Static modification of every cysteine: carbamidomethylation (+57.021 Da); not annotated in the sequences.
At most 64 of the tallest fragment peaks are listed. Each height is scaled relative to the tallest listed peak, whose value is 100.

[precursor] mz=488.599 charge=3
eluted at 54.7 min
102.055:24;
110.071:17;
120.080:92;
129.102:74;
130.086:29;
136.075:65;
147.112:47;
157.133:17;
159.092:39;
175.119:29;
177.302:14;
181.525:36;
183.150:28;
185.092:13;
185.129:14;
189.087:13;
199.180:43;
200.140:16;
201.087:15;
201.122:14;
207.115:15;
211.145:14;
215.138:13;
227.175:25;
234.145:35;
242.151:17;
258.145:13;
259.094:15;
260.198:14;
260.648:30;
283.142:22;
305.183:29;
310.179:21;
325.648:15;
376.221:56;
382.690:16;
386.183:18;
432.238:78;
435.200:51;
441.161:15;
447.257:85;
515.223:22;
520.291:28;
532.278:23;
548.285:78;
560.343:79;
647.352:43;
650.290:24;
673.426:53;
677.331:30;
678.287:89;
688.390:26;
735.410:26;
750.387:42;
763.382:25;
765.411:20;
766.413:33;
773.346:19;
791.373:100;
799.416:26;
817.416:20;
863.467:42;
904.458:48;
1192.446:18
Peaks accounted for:
102.06  a1
129.10  y1-18
130.09  y1-17
136.08  immonium Y
147.11  y1
234.15  y2
305.18  y3
376.22  y4
435.20  int. RDY
447.26  y5
515.22  b4
548.29  int. RDYI
560.34  y6
650.29  a5
673.43  y7
678.29  b5
791.37  b6
904.46  b7
Putative peptide: ENRDYILLAAASK
How sure: 99%
Next best: -
Chemical formula: C64H106N18O21
Share of listed intensity explained: 46%
Bond coverage: 9 of 12
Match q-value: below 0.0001
Source protein: Myosin F (TGME49_278870, A0A125YRU2)
Protein positions: 1609-1621
Species: Toxoplasma gondii
Order taken from the database: E1-D4

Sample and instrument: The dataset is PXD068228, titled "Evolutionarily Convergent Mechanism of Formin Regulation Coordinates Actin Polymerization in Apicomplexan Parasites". Taxon: Toxoplasma gondii ME49. The digestion used trypsin. Analysis was carried out on Orbitrap Eclipse.